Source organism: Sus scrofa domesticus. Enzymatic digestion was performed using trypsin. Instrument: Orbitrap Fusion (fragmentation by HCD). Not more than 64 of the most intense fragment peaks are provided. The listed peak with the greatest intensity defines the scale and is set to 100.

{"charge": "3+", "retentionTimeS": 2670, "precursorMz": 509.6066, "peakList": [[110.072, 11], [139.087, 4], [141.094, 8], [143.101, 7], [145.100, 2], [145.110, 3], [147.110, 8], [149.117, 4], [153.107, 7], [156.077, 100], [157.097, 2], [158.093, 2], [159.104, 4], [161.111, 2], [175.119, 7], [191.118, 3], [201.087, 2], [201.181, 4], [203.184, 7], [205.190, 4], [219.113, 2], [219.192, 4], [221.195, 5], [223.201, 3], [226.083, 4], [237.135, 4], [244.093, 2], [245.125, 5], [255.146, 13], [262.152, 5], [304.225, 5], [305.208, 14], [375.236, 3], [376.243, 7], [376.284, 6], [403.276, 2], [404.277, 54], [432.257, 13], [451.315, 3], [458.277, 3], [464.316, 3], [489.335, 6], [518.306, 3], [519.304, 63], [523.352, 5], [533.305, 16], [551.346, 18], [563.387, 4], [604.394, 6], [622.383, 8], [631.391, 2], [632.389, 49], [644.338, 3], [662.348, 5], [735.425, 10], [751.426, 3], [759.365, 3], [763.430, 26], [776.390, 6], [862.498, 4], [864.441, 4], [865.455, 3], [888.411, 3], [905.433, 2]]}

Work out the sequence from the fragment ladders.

The precursor, m/z 509.6066 with charge state 3+, has neutral mass 1525.798 Da.

The y series is read from the C-terminus and starts from water plus a proton (19.018):
y1 175.119: +156.101 = R
y2 262.152: +87.033 = S
y3 375.236: +113.084 = L/I
y4 432.257: +57.021 = G
y5 533.305: +101.048 = T
y6 662.348: +129.043 = E
y7 776.390: +114.042 = N
y8 905.433: +129.043 = E
How far from the last y ion to MH+? 621.37 = an unread stretch

b series (read from the N-terminus; start 1.007, a proton):
b1 404.277: +403.270 = V with the terminal +304.21
b2 551.346: +147.069 = F
b3 622.383: +71.037 = A
b4 751.426: +129.043 = E

The peptide matched here is [iTRAQ8plex]-VFAENETGLSR; its mass is calculated as 1525.804 Da. The masses do not tell L from I, so that choice is not read from the ladders.

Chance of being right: 99%
Peak identities: 158.09: y1-NH3+ | 175.12: y1+ | 245.13: y2-NH3+ | 262.15: y2+ | 375.24: y3+ | 376.28: a1+ | 404.28: b1+ | 432.26: y4+ | 523.35: a2+ | 533.31: y5+ | 551.35: b2+ | 622.38: b3+ | 644.34: y6-H2O+ | 662.35: y6+ | 751.43: b4+ | 759.37: y7-NH3+ | 776.39: y7+ | 888.41: y8-NH3+ | 905.43: y8+